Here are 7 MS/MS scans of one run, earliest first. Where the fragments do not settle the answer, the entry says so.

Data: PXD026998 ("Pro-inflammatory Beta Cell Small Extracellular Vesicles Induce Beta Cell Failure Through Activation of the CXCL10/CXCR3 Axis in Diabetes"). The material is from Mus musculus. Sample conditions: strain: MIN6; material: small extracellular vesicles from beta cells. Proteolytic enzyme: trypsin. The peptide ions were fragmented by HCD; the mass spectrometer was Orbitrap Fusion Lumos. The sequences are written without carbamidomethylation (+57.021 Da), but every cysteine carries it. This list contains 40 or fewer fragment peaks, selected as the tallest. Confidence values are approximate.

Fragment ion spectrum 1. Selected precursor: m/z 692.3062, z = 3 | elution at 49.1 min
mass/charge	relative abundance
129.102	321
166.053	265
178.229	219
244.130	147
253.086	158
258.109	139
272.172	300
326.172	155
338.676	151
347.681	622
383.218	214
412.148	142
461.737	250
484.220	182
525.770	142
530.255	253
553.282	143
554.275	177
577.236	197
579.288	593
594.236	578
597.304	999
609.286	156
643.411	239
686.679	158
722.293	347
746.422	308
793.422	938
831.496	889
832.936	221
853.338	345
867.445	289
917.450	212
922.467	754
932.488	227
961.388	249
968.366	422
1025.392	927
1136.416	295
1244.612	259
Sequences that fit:
- SGTHTLPVEQGDMQGHFSM[+15.9949], probability 99%
Molecular formula: C86H131N25O31S2; Calculated mass: 2073.8884 Da; Observed mass: 2073.897 Da
Matched peaks: 166.053 is y1, 253.086 is y2, 258.109 is int. EQ, 326.172 is int. PVE, 338.676 is b7-H2O^2+, 347.681 is b7^2+, 461.737 is b9^2+, 484.220 is b5, 525.770 is b10^2+, 554.275 is b11^2+, 579.288 is b6-H2O, 594.236 is y5, 597.304 is b6, 722.293 is y6, 793.422 is b8, 853.338 is y7, 922.467 is b9, 961.388 is y9-CH4SO, 968.366 is y8, 1025.392 is y9, 1136.416 is y10-NH3

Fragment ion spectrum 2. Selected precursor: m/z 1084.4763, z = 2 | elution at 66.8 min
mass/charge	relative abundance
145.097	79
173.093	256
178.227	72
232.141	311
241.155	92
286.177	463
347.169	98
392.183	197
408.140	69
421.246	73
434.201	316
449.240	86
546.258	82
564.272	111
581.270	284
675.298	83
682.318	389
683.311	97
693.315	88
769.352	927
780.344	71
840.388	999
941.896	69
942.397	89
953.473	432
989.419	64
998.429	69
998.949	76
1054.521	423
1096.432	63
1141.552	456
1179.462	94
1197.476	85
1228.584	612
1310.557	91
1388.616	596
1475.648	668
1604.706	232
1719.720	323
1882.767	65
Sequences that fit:
- TALYDESCSSTLASTFSN[+0.9840]GR, probability 99%
Molecular formula: C89H138N24O37S; Calculated mass: 2166.9375 Da; Observed mass: 2166.938 Da
Matched peaks: 145.097 is a2, 173.093 is b2, 232.141 is y2, 286.177 is b3, 347.169 is y3, 392.183 is int. LYD, 408.140 is int. YDE, 421.246 is a4, 434.201 is y4, 449.240 is b4, 546.258 is b5-H2O, 564.272 is b5, 581.270 is y5, 675.298 is b6-H2O, 682.318 is y6, 693.315 is b6, 769.352 is y7, 780.344 is b7, 840.388 is y8, 941.896 is y17^2+, 942.397 is y17^2+ isotope, 953.473 is y9, 998.429 is y18^2+, 1054.521 is y10, 1096.432 is b10-H2O, 1141.552 is y11, 1197.476 is b11-H2O, 1228.584 is y12, 1310.557 is b12-H2O, 1388.616 is y13, 1475.648 is y14, 1604.706 is y15, 1719.720 is y16, 1882.767 is y17

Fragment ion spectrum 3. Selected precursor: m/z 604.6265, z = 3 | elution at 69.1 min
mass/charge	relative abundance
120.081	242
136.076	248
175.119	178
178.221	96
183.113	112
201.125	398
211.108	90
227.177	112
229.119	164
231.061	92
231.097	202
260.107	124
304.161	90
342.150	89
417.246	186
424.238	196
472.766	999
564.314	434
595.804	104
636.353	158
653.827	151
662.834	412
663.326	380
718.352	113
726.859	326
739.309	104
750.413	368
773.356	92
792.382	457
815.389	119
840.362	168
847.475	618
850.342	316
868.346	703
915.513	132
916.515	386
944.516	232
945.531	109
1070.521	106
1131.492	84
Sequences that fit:
- EVMQGATEPPSVFLER, carrying a sodium ion in place of a proton (+21.982 Da) at an undetermined site, probability 90%
Observed mass: 1810.858 Da
Matched peaks: 120.081 is immonium F, 175.119 is y1, 201.125 is a2, 211.108 is b2-H2O, 229.119 is b2, 260.107 is int. MQ, 304.161 is y2, 342.150 is b3-H2O, 417.246 is y3, 424.238 is y7^2+, 472.766 is y8^2+, 564.314 is y4, 653.827 is y12-H2O^2+, 662.834 is y12^2+, 718.352 is y13-NH3^2+, 726.859 is y13^2+, 750.413 is y6, 792.382 is y14^2+, 847.475 is y7, 850.342 is b8-H2O, 868.346 is b8, 944.516 is y8, 1131.492 is b11-H2O

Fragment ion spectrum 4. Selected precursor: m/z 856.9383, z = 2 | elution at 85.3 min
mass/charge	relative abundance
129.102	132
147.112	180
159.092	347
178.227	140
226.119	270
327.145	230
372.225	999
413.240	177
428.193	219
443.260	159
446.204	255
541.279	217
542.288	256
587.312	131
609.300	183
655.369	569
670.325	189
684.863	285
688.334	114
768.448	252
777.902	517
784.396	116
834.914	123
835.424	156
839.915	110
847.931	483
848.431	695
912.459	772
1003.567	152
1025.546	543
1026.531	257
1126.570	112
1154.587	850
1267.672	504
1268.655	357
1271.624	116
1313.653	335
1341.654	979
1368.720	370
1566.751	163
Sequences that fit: not identified
Observed mass: 1711.862 Da

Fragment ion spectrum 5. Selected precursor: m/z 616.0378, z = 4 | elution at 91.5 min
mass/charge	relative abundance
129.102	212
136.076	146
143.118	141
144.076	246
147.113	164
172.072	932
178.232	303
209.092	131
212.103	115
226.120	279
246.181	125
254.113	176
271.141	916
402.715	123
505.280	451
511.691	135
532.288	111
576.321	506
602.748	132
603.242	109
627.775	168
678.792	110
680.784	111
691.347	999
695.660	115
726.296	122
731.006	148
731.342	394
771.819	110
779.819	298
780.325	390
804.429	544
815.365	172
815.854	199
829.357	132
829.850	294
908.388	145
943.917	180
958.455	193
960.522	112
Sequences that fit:
- NGVGLEFNHLFGYGVLDAGAMVK and an iron(III) ion in place of three protons (+52.911 Da), position not fixed by the fragments, probability 40%
Observed mass: 2460.122 Da
Matched peaks: 129.102 is y1-H2O, 136.076 is immonium Y, 144.076 is a2, 147.113 is y1, 172.072 is b2, 246.181 is y2, 254.113 is b3-NH3, 271.141 is b3, 402.715 is y8^2+, 505.280 is y5, 576.321 is y6, 691.347 is y7, 731.006 is y20^3+, 779.819 is b14^2+, 780.325 is b14^2+ isotope, 804.429 is y8, 829.357 is b15^2+, 960.522 is y10

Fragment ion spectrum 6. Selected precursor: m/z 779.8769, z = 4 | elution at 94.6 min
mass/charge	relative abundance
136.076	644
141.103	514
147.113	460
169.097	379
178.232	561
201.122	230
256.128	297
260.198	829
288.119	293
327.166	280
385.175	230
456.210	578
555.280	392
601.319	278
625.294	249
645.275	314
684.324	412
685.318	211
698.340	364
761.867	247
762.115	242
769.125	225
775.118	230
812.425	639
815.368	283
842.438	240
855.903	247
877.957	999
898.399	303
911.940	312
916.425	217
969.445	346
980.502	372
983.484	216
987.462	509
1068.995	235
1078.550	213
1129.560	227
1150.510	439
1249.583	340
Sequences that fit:
- APSAEVEM[+15.9949]TAYVILAHVTAQPAPNPEDLK with a calcium ion in place of two protons (+37.947 Da); the site is not settled, probability 40%
Observed mass: 3115.478 Da
Matched peaks: 136.076 is immonium Y, 141.103 is a2, 147.113 is y1, 169.097 is b2, 201.122 is int. VT, 256.128 is b3, 260.198 is y2, 288.119 is int. SAE, 327.166 is b4, 456.210 is b5, 555.280 is b6, 601.319 is y5, 698.340 is y6-NH3, 762.115 is y28^4+, 812.425 is y7, 842.438 is y16-NH3^2+, 969.445 is b18^2+, 980.502 is y9, 983.484 is y27^3+, 1068.995 is b20^2+, 1249.583 is b24-H2O^2+

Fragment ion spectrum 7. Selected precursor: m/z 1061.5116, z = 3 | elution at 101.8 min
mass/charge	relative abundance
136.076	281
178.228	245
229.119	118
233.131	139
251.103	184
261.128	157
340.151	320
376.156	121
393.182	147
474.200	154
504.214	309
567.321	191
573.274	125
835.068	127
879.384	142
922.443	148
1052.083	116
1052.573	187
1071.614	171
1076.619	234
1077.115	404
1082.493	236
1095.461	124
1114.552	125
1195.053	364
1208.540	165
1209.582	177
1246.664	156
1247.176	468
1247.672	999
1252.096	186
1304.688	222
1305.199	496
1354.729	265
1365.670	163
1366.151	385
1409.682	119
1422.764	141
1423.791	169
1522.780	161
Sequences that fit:
- M[+15.9949]LDQPFMTDIIEASSISHMPQLIDIYSA, probability 90%
Molecular formula: C140H220N32O46S3; Calculated mass: 3181.5022 Da; Observed mass: 3181.513 Da
Matched peaks: 136.076 is immonium Y, 233.131 is a2, 261.128 is b2, 340.151 is y3, 376.156 is b3, 504.214 is b4, 879.384 is b7, 922.443 is y17-H2O^2+, 1082.493 is b19^2+, 1095.461 is b9, 1195.053 is b21^2+, 1208.540 is b10, 1209.582 is y22-NH3^2+, 1365.670 is b24^2+